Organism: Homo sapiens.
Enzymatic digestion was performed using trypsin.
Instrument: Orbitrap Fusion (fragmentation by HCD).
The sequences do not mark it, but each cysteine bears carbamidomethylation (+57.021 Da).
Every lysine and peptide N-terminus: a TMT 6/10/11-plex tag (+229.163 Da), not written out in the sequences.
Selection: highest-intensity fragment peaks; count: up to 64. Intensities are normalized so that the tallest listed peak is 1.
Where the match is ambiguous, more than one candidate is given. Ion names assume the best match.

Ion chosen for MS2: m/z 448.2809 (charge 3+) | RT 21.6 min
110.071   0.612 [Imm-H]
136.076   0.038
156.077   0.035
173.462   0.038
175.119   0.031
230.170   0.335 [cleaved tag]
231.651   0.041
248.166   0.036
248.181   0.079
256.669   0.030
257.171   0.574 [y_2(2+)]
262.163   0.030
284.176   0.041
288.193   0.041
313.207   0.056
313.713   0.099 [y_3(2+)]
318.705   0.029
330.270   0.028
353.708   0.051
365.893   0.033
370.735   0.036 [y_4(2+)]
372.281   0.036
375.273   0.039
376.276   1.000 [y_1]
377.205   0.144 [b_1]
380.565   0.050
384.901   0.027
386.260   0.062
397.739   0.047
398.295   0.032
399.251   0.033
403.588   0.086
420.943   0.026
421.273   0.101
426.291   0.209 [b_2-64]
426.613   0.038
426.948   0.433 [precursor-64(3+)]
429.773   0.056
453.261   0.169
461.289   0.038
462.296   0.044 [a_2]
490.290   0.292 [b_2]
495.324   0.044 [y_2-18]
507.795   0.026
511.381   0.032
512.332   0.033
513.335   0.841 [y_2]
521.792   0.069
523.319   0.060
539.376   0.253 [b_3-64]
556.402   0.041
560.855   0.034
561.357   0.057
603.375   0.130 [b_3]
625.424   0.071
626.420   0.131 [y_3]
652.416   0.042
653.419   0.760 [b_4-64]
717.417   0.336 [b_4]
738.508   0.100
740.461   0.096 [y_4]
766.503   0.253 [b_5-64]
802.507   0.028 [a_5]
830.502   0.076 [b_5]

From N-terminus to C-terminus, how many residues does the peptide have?
Peptide length = 7 residues.

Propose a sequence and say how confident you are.
M[+15.9949]LLNLHK (very high)

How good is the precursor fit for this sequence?
That is an error of 0.0 ppm, since the calculated m/z is 448.2809.

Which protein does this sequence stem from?
26S proteasome non-ATPase regulatory subunit 14 (PSMD14, O00487), residues 216 to 222.

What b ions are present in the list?
b1, b2, b3, b4 and b5.

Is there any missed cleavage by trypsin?
There are none.